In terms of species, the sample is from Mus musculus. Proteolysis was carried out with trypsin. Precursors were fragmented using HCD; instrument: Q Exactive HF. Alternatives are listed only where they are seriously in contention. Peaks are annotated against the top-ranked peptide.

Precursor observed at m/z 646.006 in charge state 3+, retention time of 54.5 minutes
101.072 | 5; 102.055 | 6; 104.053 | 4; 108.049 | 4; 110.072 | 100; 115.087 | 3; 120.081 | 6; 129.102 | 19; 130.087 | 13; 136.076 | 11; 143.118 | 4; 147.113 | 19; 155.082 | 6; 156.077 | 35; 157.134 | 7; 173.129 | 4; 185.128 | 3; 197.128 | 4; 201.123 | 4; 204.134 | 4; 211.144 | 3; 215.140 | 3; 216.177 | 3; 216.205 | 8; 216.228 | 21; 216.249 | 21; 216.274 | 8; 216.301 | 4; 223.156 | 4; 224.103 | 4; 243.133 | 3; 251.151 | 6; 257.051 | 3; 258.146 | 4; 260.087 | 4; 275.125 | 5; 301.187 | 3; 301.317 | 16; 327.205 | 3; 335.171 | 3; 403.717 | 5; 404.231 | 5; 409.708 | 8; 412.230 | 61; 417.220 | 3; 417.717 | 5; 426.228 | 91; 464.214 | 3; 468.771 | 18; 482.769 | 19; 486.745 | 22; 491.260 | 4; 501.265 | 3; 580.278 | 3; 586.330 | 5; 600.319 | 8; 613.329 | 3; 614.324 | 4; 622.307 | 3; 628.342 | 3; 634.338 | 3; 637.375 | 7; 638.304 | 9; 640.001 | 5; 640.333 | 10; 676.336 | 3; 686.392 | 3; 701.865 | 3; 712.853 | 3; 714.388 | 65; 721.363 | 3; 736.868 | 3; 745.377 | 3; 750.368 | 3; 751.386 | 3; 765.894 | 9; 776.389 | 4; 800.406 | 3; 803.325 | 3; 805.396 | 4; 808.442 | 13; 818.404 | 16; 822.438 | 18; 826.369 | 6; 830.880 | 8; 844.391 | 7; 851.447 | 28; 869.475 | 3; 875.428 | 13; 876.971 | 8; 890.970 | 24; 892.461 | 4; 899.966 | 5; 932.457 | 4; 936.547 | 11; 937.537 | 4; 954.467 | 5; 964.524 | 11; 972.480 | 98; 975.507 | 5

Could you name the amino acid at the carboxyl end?
K (lysine).

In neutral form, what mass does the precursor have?
1934.996 Da. Working: subtract the proton mass 1.00728 from the m/z, then multiply by 3.

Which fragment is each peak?
147.113 (y1); 335.171 (y3); 464.214 (y4); 818.404 (y8); 409.708 (y8^2); 875.428 (y9); 972.480 (y10); 486.745 (y10^2); 258.146 (b5^2); 586.330 (b6); 714.388 (b7); 851.447 (b8); 426.228 (b8^2); 964.524 (b9); 482.769 (b9^2); 129.102 (y1-18); 130.087 (y1-17); 800.406 (y8-18); 954.467 (y10-18); 417.220 (b8-18^2); 417.717 (b8-17^2); 686.392 (a7); 640.001 (precursor-18^3); 640.333 (precursor-17^3); 155.082 (int(PG)); 157.134 (int(LA-28)); 173.129 (int(SL-28)); 185.128 (int(LA)); 201.123 (int(SL)); 211.144 (int(IP)); 215.140 (int(IE-28)); 223.156 (int(HI-28)); 243.133 (int(IE)); 251.151 (int(HI)); 101.072 (Q immonium); 102.055 (E immonium); 104.053 (M immonium); 110.072 (H immonium)

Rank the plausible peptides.
1) ASRSLAQHIPGPGSIEGMK | near certain, 99%